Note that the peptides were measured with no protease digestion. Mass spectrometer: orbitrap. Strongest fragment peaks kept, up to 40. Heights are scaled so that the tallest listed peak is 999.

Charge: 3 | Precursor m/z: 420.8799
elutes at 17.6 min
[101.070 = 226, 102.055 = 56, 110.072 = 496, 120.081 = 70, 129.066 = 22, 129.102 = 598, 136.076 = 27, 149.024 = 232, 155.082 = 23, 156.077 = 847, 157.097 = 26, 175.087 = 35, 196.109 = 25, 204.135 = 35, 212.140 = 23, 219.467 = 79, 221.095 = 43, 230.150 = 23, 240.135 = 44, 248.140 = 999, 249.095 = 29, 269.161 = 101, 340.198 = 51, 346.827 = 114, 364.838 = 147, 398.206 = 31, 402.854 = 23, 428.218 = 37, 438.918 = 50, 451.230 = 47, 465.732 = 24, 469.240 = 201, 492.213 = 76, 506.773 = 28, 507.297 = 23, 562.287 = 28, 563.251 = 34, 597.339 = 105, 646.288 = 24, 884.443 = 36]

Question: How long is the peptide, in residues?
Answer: Peptide length = 11 residues.

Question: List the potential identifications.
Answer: M[Oxidation]TKDATKEALH
Assignment confidence: high

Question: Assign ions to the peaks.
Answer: 102.055 is immonium E; 110.072 is immonium H; 156.077 is y(1); 212.140 is int(TK-H2O); 221.095 is a(2); 230.150 is int(TK); 269.161 is y(2); 340.198 is y(3); 428.218 is b(4)-CH4SO; 451.230 is y(4)-H2O; 469.240 is y(4); 492.213 is b(4); 506.773 is y(9) 2+; 563.251 is b(5); 597.339 is y(5); 646.288 is b(6)-H2O; 884.443 is y(8)

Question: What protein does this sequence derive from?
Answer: Bridge-like lipid transfer protein family member 3A (BLTP3A, Q6BDS2), residues 1024 to 1034.

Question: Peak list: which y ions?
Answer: y1, y2, y3, y4, y5, y8 and y9.

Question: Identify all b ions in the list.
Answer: b4 and b5.